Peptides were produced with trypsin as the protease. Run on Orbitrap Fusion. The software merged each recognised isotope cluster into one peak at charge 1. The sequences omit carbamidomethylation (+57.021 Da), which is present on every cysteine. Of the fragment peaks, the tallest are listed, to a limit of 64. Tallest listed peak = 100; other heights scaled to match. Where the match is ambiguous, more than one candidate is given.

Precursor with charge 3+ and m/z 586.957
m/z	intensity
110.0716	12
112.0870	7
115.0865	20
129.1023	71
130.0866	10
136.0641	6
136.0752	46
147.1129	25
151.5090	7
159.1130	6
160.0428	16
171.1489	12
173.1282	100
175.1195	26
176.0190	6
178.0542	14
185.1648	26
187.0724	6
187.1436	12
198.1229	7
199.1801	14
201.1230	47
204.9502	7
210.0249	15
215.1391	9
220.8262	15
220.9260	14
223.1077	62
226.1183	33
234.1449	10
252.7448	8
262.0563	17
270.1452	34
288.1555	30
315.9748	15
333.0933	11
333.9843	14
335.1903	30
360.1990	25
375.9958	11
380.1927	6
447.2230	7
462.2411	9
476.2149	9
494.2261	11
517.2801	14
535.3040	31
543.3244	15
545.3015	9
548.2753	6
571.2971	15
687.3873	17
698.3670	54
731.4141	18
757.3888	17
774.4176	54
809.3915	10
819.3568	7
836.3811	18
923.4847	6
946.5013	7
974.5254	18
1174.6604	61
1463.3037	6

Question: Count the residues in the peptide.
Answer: 15 residues.

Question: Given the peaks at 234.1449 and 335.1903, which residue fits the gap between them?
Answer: For a gap of 101.0454, the match is threonine (T), with residue mass 101.0477.

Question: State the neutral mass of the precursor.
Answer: With 1.00728 as the proton mass, (m/z − 1.00728) × 3 = 1757.849 Da.

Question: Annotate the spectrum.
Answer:
129.1023	y1-18
130.0866	y1-17
136.0752	imm Y
147.1129	y1
223.1077	a2
234.1449	y2
335.1903	y3
462.2411	y8(2+)
476.2149	b4-18
494.2261	b4
535.3040	y5
698.3670	y6
809.3915	y7-17
819.3568	b7-17
836.3811	b7
923.4847	y8

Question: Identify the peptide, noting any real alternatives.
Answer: SYKDLNDPQYSITSK (confidence 99%)

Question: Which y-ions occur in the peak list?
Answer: y1, y2, y3, y5, y6 and y8.

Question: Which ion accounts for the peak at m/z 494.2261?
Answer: The peak at m/z 494.2261 is the ion b4, which here means the first 4 residues (SYKD), charge 1+.

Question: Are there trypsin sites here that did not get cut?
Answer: 1 found, after K3.